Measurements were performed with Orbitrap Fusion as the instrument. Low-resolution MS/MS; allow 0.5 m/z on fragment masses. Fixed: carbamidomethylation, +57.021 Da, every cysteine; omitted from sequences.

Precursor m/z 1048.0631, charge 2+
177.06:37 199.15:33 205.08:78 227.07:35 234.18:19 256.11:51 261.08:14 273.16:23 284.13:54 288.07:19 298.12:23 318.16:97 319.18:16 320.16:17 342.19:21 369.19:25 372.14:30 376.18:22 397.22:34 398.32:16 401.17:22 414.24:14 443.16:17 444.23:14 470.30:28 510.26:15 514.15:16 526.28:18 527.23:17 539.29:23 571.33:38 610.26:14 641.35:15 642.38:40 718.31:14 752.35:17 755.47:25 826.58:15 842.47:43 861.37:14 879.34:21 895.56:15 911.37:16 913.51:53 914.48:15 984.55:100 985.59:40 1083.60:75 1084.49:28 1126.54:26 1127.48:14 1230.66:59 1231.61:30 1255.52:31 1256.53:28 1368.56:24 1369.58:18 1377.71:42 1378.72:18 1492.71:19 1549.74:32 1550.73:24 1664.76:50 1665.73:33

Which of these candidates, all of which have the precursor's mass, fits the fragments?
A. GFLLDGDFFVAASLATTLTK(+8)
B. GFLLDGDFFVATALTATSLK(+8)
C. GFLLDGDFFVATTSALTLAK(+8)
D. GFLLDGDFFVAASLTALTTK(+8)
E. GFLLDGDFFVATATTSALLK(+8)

Answer: A, GFLLDGDFFVAASLATTLTK(+8). Count of matched b and y ions: 18 for A, 12 for B, 11 for C, 16 for D and 12 for E.

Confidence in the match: 0.99
Peak annotations: {"177.06": "a2", "205.08": "b2", "256.11": "y2", "318.16": "b3", "369.19": "y3", "414.24": "b4-NH3", "470.30": "y4", "571.33": "y5", "642.38": "y6", "718.31": "b7", "755.47": "y7", "842.47": "y8", "895.56": "y9-H2O", "913.51": "y9", "914.48": "y9 13C", "984.55": "y10", "985.59": "y10 13C", "1083.60": "y11", "1084.49": "y11 13C", "1230.66": "y12", "1231.61": "y12 13C", "1377.71": "y13", "1378.72": "y13 13C", "1492.71": "y14", "1549.74": "y15", "1550.73": "y15 13C", "1664.76": "y16", "1665.73": "y16 13C"}